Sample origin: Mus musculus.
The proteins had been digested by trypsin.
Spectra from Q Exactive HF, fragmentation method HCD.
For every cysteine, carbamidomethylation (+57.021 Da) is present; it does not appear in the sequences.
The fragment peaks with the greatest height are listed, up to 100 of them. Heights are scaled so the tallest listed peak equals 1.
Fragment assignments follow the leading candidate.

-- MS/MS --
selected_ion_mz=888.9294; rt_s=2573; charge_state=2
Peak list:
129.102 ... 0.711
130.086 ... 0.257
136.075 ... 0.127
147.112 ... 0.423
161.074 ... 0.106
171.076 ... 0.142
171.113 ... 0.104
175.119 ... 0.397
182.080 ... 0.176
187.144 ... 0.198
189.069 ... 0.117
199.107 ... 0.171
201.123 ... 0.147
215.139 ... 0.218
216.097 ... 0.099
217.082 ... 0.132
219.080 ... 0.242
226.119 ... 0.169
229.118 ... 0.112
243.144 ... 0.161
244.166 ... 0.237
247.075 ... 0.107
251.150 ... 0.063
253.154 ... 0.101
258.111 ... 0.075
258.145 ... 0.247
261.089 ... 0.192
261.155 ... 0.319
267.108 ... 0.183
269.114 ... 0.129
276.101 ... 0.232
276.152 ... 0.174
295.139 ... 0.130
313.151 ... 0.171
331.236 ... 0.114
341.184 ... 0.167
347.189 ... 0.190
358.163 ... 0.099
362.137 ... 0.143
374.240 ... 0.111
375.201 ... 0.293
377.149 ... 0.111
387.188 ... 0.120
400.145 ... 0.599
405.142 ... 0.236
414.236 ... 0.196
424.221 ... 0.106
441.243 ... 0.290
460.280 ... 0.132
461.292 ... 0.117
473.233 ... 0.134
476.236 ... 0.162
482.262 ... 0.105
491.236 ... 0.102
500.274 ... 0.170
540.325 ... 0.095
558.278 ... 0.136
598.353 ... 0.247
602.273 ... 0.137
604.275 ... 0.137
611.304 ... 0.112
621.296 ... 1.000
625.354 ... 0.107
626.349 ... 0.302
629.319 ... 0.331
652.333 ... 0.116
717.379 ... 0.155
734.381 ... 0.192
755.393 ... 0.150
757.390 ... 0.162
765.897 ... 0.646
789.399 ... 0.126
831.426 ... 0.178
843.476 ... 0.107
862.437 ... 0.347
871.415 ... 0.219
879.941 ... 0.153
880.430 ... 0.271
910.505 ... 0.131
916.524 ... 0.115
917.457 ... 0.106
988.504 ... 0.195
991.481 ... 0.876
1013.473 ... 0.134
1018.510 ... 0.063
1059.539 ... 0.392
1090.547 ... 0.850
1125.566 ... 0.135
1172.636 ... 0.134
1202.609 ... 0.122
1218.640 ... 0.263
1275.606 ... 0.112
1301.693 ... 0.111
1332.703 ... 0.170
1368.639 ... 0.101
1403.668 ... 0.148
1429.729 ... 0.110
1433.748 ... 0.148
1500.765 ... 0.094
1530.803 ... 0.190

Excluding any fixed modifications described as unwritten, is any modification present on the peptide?
No, there is none to report.

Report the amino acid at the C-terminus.
Arginine, symbol R.

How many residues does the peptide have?
15 amino acid residues.

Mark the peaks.
- immonium Y, 136.075
- y1, 175.119
- a2, 219.080
- b2, 247.075
- internal PTN-H2O, 295.139
- internal PTN, 313.151
- internal PTNK, 441.243
- y5-NH3, 604.275
- y5, 621.296
- y12++, 717.379
- y6, 734.381
- y13-NH3++, 757.390
- y13++, 765.897
- y14++, 831.426
- y7, 862.437
- precursor-H2O++, 879.941
- precursor-NH3++, 880.430
- y8, 991.481
- y9, 1090.547
- y10, 1218.640
- y11, 1332.703
- y12, 1433.748
- y13, 1530.803

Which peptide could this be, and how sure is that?
DMPTNKVEQIPYGER (confidence 0.99)

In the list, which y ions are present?
y1, y5, y6, y7, y8, y9, y10, y11, y12, y13 and y14.

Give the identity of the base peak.
It is y5 at m/z 621.296: the last 5 residues (PYGER), charge 1+.

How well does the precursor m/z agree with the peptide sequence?
We calculate m/z 888.9329, so the error is -3.9 ppm.

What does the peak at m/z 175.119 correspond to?
The peak at m/z 175.119 is y1: the last residue (R), charge 1+.